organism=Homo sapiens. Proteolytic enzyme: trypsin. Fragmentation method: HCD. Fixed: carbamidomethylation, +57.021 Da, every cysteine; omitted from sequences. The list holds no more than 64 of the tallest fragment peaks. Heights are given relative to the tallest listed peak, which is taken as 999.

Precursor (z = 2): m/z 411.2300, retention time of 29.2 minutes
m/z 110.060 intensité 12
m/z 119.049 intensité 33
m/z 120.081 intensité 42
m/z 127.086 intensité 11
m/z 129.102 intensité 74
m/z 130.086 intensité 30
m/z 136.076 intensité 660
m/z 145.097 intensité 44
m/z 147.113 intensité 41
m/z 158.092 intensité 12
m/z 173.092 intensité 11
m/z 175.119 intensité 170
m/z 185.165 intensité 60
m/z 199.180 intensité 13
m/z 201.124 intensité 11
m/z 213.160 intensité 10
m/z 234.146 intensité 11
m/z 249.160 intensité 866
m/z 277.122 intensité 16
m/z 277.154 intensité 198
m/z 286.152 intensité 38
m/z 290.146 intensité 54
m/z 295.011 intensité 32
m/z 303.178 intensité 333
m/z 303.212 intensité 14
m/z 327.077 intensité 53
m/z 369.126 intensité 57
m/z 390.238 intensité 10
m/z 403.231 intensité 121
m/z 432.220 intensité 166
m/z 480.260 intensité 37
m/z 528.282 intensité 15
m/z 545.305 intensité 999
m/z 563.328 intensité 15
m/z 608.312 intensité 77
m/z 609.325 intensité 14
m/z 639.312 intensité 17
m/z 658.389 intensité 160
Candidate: YLLEQR 99%
Monoisotopic mass: 820.4443 Da; Explained intensity: 80%; Measured neutral mass: 820.445 Da
Fragment matches: {"immonium Y": 136.08, "y1-NH3": 158.09, "y1": 175.12, "a2": 249.16, "b2": 277.15, "y2-NH3": 286.15, "y2": 303.18, "b3": 390.24, "y3": 432.22, "y4-NH3": 528.28, "y4": 545.31, "y5": 658.39}